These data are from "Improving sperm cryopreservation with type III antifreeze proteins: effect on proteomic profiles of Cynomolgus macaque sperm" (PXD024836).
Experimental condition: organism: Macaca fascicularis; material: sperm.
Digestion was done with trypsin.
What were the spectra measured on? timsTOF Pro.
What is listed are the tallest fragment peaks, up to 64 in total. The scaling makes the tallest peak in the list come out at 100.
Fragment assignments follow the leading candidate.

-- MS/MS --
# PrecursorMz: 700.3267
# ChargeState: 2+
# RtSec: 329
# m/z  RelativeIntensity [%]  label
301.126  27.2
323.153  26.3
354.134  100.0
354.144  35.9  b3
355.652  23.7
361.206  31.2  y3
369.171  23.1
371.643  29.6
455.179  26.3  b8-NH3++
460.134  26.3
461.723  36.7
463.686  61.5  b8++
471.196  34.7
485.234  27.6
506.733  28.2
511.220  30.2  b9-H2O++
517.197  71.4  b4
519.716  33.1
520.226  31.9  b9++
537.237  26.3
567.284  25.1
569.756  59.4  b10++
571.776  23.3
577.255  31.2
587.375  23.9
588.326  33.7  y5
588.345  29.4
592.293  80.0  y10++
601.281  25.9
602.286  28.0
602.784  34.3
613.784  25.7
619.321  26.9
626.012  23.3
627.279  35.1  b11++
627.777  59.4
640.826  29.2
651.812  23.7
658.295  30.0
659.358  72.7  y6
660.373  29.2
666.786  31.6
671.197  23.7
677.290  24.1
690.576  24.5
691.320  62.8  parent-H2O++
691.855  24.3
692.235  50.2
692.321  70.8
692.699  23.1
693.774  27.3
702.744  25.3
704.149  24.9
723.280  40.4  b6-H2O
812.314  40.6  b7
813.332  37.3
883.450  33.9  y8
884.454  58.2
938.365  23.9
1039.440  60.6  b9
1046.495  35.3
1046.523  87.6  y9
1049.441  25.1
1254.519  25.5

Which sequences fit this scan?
{"TDHYSHANLVDK": "99%"}

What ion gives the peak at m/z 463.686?
The peak at m/z 463.686 belongs to b8++, i.e. the first 8 residues (TDHYSHAN), charge 2+.

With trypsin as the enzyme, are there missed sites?
Zero.